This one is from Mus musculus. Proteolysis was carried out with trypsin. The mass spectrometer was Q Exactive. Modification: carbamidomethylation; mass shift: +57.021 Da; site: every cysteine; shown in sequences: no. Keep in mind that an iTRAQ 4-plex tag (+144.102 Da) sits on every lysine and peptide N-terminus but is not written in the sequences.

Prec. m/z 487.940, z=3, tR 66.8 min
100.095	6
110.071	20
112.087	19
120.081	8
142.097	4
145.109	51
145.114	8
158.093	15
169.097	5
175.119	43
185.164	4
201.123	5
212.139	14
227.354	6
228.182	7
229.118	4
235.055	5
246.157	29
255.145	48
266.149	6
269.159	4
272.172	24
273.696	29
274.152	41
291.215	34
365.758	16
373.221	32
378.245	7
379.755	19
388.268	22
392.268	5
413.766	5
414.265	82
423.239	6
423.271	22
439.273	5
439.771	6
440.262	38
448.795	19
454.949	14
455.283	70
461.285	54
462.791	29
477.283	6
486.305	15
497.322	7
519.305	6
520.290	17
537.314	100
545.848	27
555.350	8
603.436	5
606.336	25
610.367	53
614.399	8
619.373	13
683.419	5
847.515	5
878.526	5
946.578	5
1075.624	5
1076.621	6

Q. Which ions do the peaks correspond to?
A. 175.119: y1 +R, 272.172: y2 +P, 440.262: y4 +PA, 537.314: y5 +P, 269.159: y5++, 274.152: b1 +E, 373.221: b2 +V, 486.305: b3 +I, 379.755: b4++ +K, 158.093: y1-NH3, 255.145: y2-NH3, 423.239: y4-NH3, 520.290: y5-NH3, 606.336: y6-H3PO4, 878.526: y7-H3PO4, 439.771: y7-H3PO4++, 545.848: y9-H3PO4++, 414.265: b5-H3PO4++, 462.791: b6-H3PO4++, 246.157: a1, 455.283: prec-H3PO4+++, 169.097: int PA, 266.149: int PPA, 112.087: immonium R-NH3, 145.109: intact tag

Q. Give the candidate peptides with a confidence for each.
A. EVIKS(+79.97)PPAPR (99%)

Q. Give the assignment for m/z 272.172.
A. m/z 272.172 is y2: the last 2 residues (PR), charge 1+.

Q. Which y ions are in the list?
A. y1, y2, y4 and y5.

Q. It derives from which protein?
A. SAM and SH3 domain-containing protein 1 (Sash1, P59808), residues 431 to 440.

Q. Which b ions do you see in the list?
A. b1, b2, b3 and b4.